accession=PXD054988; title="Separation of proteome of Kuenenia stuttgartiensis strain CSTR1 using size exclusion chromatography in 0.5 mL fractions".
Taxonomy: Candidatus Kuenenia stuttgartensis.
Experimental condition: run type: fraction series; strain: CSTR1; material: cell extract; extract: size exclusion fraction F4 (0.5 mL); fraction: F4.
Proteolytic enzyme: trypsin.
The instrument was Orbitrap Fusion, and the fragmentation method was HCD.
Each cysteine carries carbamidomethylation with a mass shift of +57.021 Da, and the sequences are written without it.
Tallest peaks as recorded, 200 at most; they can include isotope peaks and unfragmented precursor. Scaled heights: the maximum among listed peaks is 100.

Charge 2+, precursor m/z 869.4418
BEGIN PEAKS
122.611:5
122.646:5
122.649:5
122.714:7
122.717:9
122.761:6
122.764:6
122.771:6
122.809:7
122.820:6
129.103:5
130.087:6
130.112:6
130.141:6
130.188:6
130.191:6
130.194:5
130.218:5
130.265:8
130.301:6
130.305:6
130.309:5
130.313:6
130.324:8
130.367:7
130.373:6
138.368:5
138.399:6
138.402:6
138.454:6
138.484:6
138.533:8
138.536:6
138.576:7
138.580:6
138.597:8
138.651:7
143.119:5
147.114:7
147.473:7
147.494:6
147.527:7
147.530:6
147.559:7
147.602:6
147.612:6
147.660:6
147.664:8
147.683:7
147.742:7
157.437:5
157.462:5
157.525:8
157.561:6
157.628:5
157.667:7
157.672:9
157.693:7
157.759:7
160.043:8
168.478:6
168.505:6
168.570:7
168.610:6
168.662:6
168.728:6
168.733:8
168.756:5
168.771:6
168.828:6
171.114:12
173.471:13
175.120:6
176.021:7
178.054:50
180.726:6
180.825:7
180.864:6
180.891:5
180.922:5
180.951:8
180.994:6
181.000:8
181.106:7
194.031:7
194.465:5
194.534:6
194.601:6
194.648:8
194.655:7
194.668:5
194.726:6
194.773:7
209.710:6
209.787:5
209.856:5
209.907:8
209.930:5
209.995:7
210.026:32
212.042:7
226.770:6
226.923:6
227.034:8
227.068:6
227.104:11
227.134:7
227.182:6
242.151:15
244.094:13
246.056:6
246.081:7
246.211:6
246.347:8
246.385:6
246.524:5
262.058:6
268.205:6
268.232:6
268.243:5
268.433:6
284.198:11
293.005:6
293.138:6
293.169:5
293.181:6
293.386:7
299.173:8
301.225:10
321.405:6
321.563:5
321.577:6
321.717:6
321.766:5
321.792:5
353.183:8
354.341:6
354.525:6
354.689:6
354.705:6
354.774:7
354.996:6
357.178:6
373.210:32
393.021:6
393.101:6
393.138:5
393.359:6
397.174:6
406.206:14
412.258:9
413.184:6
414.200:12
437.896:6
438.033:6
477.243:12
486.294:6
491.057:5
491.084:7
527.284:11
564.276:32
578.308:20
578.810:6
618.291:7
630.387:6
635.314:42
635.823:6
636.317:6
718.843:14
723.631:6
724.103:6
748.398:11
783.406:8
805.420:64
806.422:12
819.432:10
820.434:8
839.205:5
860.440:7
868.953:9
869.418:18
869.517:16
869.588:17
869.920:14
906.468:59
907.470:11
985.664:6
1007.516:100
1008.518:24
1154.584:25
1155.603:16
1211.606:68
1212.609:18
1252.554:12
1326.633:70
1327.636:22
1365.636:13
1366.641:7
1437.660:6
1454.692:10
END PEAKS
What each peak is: 1007.52 y(11), 1326.63 y(14), 1211.61 y(13), 805.42 y(9), 906.47 y(10), 635.31 y(7), 564.28 y(6), 373.21 internal-TTGL, 1154.58 y(12), 1008.52 y(11) 13C, 1327.64 y(14) 13C, 1212.61 y(13) 13C, 242.15 internal-LQ, 406.21 y(4), 718.84 y(15)-H2O²⁺, 244.09 internal-QD, 806.42 y(9) 13C, 171.11 b(2), 477.24 y(5), 414.20 internal-GLQD, 527.28 b(5), 284.20 b(3), 748.40 y(8), 907.47 y(10) 13C, 1454.69 y(15), 412.26 b(4), 299.17 internal-GLQ, 860.44 precursor-H2O²⁺, 618.29 y(7)-NH3, 1437.66 y(15)-NH3, 175.12 y(1), 357.18 internal-LQD, 636.32 y(7) 13C, 143.12 a(2)
Best match: IGLQDGFTTGLASAGSSR, confident, 99%
Modified residues: none
Error: -0.2 ppm
Matched intensity: 39%
Bond coverage: 14 of 17
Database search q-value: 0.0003
From protein: S-layer protein (KsCSTR_09970, A0A6G7GLF5)
Order not shown by the fragments: I1-G2, G15-S17